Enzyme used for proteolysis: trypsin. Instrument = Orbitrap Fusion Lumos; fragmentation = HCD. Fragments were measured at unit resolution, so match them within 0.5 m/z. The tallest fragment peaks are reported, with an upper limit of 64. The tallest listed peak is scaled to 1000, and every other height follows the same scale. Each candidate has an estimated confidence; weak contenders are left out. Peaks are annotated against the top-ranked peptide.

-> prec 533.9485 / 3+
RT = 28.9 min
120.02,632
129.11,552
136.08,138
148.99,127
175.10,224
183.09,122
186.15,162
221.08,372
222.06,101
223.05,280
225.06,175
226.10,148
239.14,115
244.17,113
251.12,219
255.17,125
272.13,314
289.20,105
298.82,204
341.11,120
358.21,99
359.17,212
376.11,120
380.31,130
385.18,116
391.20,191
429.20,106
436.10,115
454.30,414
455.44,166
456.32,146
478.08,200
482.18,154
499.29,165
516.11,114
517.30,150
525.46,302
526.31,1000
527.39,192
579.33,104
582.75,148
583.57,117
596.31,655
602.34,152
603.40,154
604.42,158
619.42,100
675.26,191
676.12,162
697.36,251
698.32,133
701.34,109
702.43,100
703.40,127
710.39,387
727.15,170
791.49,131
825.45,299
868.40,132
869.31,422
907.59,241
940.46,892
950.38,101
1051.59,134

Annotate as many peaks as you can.
429.20: y4
526.31: y5
697.36: y7
907.59: y9
454.30: y9(2+)
1051.59: y11
582.75: y12(2+)
251.12: b2
436.10: b4
129.11: y1-H2O
223.05: a2
675.26: b7-H2O or y14(2+)
120.02: imm F
527.39: y5 iso1
698.32: y7 iso1

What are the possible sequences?
FCGQLGSPLGNPPGKK
Probability correct: 0.99

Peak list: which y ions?
y4, y5, y7, y9, y11 and y12.